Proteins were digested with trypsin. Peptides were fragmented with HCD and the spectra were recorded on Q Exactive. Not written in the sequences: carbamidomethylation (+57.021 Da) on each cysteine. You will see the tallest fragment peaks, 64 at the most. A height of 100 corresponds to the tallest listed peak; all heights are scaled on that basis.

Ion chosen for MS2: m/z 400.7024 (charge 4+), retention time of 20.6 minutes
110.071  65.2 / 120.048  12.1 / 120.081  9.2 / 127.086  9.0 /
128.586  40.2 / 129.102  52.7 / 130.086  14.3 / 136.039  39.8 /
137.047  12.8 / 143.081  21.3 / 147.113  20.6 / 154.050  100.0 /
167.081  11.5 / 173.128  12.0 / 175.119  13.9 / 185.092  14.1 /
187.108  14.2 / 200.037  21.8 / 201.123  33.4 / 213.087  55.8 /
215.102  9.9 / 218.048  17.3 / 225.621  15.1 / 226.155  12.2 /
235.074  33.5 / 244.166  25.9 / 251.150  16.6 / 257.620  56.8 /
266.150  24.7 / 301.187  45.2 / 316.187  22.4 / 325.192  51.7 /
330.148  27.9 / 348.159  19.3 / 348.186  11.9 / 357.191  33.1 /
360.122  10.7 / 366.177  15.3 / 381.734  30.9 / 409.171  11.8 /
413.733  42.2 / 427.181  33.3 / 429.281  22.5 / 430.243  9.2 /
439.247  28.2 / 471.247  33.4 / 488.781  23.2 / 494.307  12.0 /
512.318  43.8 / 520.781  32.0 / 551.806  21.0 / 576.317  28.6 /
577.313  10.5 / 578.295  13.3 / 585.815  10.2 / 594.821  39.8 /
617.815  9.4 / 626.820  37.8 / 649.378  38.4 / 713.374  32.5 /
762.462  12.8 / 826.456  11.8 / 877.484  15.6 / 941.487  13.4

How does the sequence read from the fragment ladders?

The neutral mass of the precursor (m/z 400.7024, 4+) is 1598.780 Da.

y series, C-terminal end first, starting from the mass of water plus a proton (19.018):
y1 147.113: +128.095 = K
y2 244.166: +97.053 = P
y3 301.187: +57.021 = G
y4 429.281: +128.094 = K
y5 576.317: +147.036 = M(+15.99)
y6 713.374: +137.057 = H
y7 826.456: +113.082 = L/I
y8 941.487: +115.031 = D
From the last y ion up to MH+: 658.30 = an open gap

b-ion ladder, read starting at the N-terminus, from a single proton (1.007):
b2 201.123: +200.116 = a mass that would fit L/I + S, or T + V
b3 348.159: +147.036 = M(+15.99)

From b 348.159, y 941.487 and the neutral mass: 311.15 = an open gap

Reading, N- to C-terminus: (200.116 Da)M(+15.99)(311.15 Da)DLHM(+15.99)KGPK (unresolved stretches are given as masses). Any L could be I.

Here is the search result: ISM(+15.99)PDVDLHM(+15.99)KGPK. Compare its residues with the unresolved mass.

Gap 200.116 -> IS (200.116)
Gap 311.15 -> PDV (311.148)
The whole peptide comes to 1598.780 Da, against 1598.780 measured.

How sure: 0.99
What each peak is: H immonium (110.071), y1-H2O+ (129.102), y1-NH3+ (130.086), y1+ (147.113), a2+ (173.128), b2+ (201.123), y2-H2O+ (226.155), y2+ (244.166), y3+ (301.187), y6-CH4SO++ (325.192), b3-H2O+ (330.148), b3+ (348.159), y6++ (357.191), M(+15.99)PD internal (360.122), DLH internal (366.177), y7-CH4SO++ (381.734), y7++ (413.733), PDVD internal (427.181), y4+ (429.281), y8-CH4SO++ (439.247), y8++ (471.247), y9-CH4SO++ (488.781), y5-CH4SO+ (512.318), y9++ (520.781), y5+ (576.317), y10++ (578.295), y11-CH4SO++ (594.821), y11-H2O++ (617.815), y11++ (626.820), y6-CH4SO+ (649.378), y6+ (713.374), y7-CH4SO+ (762.462), y7+ (826.456), y8-CH4SO+ (877.484), y8+ (941.487)